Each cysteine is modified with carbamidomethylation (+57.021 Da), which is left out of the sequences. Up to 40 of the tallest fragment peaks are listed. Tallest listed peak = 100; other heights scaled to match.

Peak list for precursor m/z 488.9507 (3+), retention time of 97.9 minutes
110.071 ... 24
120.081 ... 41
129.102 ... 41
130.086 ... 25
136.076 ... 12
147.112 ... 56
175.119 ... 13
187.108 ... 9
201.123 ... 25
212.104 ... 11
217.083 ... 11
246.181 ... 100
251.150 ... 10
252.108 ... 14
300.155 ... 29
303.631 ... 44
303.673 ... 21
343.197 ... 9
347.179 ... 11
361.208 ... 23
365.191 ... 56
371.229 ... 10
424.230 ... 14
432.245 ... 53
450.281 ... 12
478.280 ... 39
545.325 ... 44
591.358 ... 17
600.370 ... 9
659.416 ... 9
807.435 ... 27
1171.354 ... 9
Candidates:
* LNHLLTDILADVK	confident, 99%
Mods: none
Formula: C66H113N17O20
Theoretical neutral mass: 1463.8348 Da
Precursor mass error: -3.1 ppm
Cleavages seen: 9 of 12
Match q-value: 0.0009
Organism: Homo sapiens
Residues whose order the peaks leave open: L1-H3, T6-D7
Identified fragments: 147.112 [y1]; 246.181 [y2]; 361.208 [y3]; 432.245 [y4]; 545.325 [y5]; 365.191 [b3]; 478.280 [b4]; 591.358 [b5]; 807.435 [b7]; 129.102 [y1-H2O]; 130.086 [y1-NH3]; 343.197 [y3-H2O]; 347.179 [b3-H2O]; 450.281 [a4]; 217.083 [internal TD]; 251.150 [internal HL]; 252.108 [internal NH]; 300.155 [internal LAD]; 110.071 [imm H]

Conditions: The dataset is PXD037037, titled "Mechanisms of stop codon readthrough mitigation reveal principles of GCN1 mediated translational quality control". Species listed for the study: Caenorhabditis elegans and Homo sapiens. Digested with trypsin. Spectra from Q Exactive HF, fragmentation method HCD.